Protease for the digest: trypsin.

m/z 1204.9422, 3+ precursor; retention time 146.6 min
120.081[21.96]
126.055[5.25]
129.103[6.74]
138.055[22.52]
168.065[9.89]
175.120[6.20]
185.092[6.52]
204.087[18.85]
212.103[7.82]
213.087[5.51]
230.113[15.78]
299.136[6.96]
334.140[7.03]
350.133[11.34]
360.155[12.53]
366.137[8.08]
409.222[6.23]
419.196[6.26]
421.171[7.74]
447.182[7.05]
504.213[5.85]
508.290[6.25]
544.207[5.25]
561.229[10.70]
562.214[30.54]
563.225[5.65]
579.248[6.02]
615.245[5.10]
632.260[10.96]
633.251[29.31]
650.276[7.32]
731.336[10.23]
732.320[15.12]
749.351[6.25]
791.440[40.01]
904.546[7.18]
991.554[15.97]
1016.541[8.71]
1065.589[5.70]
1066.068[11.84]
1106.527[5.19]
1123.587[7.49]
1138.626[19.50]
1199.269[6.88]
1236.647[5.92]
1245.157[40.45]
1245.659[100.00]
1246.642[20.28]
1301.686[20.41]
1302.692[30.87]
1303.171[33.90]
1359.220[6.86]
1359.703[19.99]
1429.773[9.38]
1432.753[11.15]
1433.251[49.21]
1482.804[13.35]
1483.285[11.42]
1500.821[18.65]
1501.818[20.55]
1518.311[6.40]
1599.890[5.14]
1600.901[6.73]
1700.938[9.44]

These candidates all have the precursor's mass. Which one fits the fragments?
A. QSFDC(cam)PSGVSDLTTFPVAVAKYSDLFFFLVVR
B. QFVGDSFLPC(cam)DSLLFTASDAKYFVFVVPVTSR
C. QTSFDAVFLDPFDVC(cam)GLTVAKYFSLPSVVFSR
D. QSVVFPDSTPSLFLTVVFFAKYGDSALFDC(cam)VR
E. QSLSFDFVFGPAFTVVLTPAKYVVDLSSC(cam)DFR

C

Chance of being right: 99%
Fragment matches:
120.081  imm. F
175.120  y1
185.092  internal PS
212.103  b2-H2O
213.087  b2-NH3
230.113  b2
299.136  b3-H2O
334.140  internal FDA
350.133  internal SFD
360.155  internal DPF
409.222  y3
421.171  internal SFDA
447.182  b4-NH3
508.290  y4
561.229  b5-H2O
562.214  b5-NH3
579.248  b5
632.260  b6-H2O
633.251  b6-NH3
650.276  b6
731.336  b7-H2O
732.320  b7-NH3
749.351  b7
791.440  y7
991.554  y9
1065.589  y19^2+
1106.527  b10-H2O
1138.626  y10
1199.269  precursor-NH3^3+
1236.647  y22-NH3^2+
1245.157  y22^2+
1245.659  y22^2+ iso1
1301.686  y11
1302.692  y11 iso1
1359.220  y24^2+
1429.773  y12
1432.753  y25^2+
1482.804  y13-H2O
1500.821  y13
1501.818  y13 iso1
1599.890  y14
1600.901  y14 iso1
1700.938  y15